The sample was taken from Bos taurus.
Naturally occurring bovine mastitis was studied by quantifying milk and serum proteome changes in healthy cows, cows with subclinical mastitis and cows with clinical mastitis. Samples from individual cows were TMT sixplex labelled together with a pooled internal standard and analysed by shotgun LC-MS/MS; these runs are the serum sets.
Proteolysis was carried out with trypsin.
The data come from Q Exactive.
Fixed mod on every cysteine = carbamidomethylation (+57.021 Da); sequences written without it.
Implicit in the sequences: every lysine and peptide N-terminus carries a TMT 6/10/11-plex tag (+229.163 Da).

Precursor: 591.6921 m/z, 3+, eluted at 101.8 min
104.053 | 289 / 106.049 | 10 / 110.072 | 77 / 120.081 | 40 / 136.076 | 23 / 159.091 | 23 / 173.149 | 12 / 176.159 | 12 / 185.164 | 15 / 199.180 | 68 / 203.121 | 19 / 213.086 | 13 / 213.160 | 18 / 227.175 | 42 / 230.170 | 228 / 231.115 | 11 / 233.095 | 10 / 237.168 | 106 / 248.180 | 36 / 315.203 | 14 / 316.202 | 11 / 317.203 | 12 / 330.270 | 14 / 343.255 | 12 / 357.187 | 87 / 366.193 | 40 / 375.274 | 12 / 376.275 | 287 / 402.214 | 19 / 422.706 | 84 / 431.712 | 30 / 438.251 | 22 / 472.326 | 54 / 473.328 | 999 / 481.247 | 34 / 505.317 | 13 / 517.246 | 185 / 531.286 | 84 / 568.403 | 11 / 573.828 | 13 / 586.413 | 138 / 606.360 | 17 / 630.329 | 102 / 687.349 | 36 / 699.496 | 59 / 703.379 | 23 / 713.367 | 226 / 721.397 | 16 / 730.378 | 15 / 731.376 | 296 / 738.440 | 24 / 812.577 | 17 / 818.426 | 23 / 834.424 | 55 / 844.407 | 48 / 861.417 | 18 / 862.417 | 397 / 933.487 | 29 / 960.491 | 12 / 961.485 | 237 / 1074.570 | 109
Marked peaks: 376.275 [y1 +K], 473.328 [y2 +P], 237.168 [y2++], 586.413 [y3 +L], 699.496 [y4 +I], 812.577 [y5 +L], 402.214 [b2 +GD], 517.246 [b3 +D], 630.329 [b4 +I], 731.376 [b5 +T], 862.417 [b6 +M], 961.485 [b7 +V], 1074.570 [b8 +L], 568.403 [y3-H2O], 713.367 [b5-H2O], 844.407 [b6-H2O], 703.379 [a5], 834.424 [a6], 933.487 [a7], 185.164 [internal-VL-CO], 199.180 [internal-LI-CO], 203.121 [internal-MV-CO], 213.160 [internal-VL], 227.175 [internal-LI], 231.115 [internal-MV], 233.095 [internal-TM], 104.053 [immonium M], 230.170 [whole tag]
Sequence: GDDITMVLILPK
Certainty: high
Chemical formula: C75[13C]8H143N15[15N]2O22S
Theoretical neutral mass: 1772.0523 Da
Matched intensity: 81%
Cleavages seen: 10 of 11
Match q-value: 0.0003
Source protein: Antithrombin-III (SERPINC1, P41361)
Precursor neutral mass: 1772.054 Da